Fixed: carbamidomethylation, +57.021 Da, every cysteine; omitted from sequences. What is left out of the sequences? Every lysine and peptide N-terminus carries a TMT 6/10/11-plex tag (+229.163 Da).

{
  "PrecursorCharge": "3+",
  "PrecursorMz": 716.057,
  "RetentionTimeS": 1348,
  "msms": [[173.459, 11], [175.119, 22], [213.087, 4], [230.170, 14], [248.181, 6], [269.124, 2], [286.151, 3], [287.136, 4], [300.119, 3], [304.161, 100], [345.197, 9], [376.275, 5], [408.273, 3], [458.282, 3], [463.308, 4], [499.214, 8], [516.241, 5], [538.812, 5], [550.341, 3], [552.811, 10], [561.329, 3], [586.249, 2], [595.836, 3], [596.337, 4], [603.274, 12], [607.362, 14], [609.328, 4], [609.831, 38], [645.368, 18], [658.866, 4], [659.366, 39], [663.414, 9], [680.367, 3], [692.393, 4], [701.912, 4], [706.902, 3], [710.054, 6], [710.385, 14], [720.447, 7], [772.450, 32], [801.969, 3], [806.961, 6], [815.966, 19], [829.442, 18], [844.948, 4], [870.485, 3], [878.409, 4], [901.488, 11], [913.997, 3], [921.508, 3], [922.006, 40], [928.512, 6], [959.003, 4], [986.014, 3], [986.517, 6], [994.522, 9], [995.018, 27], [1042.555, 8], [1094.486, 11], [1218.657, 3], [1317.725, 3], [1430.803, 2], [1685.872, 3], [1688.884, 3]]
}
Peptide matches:
* DLKCENVLLSPDER: firm, 99%
Calculated mass: 2145.1505 Da; Explained intensity: 71%; Backbone bonds with an ion: 11 of 13; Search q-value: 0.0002; Precursor neutral mass: 2145.149 Da; Order not fixed by the main ion series: C4-E5, P11-D12
Peak assignments:
- 175.12: y1
- 213.09: PD internal
- 230.17: intact tag
- 286.15: y2-H2O
- 287.14: y2-NH3
- 300.12: SPD internal
- 304.16: y2
- 345.20: b1
- 408.27: b3++
- 458.28: b2
- 499.21: y4-NH3
- 516.24: y4
- 552.81: b5++
- 586.25: y5-NH3
- 603.27: y5
- 609.83: b6++
- 659.37: b7++
- 706.90: b8-H2O++
- 710.05: prec-H2O+++
- 710.39: prec-NH3+++
- 772.45: b9++
- 806.96: b10-H2O++
- 815.97: b10++
- 829.44: y7
- 844.95: y12++
- 901.49: y13++
- 922.01: b12++
- 928.51: y8
- 1042.56: y9
- 1218.66: b6
- 1317.73: b7
- 1430.80: b8
- 1688.88: y12

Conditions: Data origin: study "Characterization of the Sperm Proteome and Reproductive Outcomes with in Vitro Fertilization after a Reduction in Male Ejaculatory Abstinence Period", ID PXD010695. Organism(s): Homo sapiens. The sample: material: sperm from semen; clinical group: normal. The peptides result from digestion with trypsin. Spectra were acquired by HCD fragmentation; the instrument was Orbitrap Fusion.